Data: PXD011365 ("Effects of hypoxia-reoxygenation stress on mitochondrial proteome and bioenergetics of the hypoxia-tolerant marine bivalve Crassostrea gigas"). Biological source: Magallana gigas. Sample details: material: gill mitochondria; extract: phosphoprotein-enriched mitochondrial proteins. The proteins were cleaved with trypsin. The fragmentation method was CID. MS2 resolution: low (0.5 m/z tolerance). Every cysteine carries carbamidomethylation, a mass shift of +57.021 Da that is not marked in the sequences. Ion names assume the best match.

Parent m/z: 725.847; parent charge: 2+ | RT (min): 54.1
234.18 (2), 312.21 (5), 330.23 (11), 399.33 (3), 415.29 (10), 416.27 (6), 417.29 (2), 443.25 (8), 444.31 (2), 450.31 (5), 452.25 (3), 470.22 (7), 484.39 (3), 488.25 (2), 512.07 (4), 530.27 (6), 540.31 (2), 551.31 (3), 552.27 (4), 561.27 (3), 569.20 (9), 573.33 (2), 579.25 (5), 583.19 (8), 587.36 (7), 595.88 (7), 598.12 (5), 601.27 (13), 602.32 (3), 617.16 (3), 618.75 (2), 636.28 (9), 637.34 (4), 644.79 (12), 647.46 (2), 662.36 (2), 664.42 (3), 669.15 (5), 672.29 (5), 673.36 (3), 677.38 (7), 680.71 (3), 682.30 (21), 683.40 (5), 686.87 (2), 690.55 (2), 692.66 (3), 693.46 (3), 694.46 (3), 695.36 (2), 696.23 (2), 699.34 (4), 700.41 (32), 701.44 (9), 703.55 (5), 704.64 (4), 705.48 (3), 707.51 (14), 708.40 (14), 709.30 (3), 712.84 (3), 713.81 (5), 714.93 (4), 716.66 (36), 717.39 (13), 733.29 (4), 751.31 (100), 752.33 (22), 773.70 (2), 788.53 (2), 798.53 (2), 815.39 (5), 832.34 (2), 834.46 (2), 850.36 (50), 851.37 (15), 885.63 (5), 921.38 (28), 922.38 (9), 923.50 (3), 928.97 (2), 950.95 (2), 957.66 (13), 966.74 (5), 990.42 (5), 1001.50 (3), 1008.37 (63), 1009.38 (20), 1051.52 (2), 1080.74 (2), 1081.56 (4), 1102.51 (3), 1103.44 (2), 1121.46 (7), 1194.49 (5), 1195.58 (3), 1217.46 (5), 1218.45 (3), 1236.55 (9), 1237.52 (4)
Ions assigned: 234.18 = y2, 312.21 = b3-18, 330.23 = b3, 415.29 = a4, 443.25 = b4, 444.31 = b4 13C, 450.31 = y4, 530.27 = b5, 573.33 = a6, 579.25 = y5, 583.19 = b6-18, 601.27 = b6, 602.32 = b6 13C, 636.28 = y6, 637.34 = y6 13C, 682.30 = b7-18, 683.40 = b7-18 13C, 700.41 = b7, 701.44 = b7 13C, 716.66 = precursor-18^2, 733.29 = y7-18, 751.31 = y7, 752.33 = y7 13C, 815.39 = b8, 832.34 = y8-18, 850.36 = y8, 851.37 = y8 13C, 921.38 = y9, 922.38 = y9 13C, 990.42 = y10-18, 1001.50 = b10, 1008.37 = y10, 1009.38 = y10 13C, 1102.51 = b11, 1121.46 = y11, 1217.46 = b12, 1236.55 = y12, 1237.52 = y12 13C
Suggested sequence: LTDISAVN[Deamidated]GETDSK
Est. probability: 99%
Mods: deamidation on N8
Calculated mass: 1449.6835 Da
Intensity explained: 67%
Precursor neutral mass: 1449.679 Da